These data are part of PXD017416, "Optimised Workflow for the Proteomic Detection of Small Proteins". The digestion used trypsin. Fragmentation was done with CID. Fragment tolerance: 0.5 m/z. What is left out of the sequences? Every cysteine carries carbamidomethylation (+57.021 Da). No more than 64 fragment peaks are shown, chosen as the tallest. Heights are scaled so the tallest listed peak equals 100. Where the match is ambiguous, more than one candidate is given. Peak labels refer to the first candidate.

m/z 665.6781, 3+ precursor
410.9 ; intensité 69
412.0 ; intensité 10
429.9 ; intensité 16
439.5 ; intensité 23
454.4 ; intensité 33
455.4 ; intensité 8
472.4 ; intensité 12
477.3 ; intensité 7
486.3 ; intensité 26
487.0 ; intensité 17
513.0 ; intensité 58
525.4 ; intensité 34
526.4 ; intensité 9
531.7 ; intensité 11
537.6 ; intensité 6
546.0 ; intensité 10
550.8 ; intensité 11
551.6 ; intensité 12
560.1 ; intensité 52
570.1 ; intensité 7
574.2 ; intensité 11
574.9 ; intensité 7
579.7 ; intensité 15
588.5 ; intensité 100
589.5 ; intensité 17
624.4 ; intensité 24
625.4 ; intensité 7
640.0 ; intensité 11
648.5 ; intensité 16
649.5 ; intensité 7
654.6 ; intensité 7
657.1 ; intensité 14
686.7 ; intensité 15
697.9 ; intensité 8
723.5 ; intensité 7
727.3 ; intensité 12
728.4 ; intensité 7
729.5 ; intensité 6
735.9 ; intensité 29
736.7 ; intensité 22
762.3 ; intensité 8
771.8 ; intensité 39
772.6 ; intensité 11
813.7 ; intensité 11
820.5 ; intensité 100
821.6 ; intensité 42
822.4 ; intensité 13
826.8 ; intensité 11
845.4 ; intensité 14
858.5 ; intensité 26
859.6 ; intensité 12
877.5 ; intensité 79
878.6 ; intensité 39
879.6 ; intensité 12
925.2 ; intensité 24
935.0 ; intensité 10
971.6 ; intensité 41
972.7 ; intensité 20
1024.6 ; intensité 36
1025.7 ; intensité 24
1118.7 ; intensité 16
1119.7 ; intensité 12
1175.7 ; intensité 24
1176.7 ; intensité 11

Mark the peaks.
ion	m/z
y3	454.4
y4	525.4
y5	624.4
y6	723.5
y7	820.5
y7^2+	410.9
y8	877.5
y8^2+	439.5
y9	1024.6
y9^2+	513.0
b4	472.4
b6	729.5
b7	858.5
b7^2+	429.9
b8	971.6
b8^2+	486.3
b9	1118.7
b9^2+	560.1
b10	1175.7
b10^2+	588.5
b12^2+	686.7
b13^2+	735.9
b14^2+	771.8
b16^2+	925.2
b8-18^2+	477.3
y4 isotope	526.4
y5 isotope	625.4
y7 isotope	821.6
b7 isotope	859.6
y8 isotope	878.6
b8 isotope	972.7
y9 isotope	1025.7
b9 isotope	1119.7
b10 isotope	1176.7

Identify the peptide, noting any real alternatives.
ARLMQEEIFGPVVAFCK (near certain)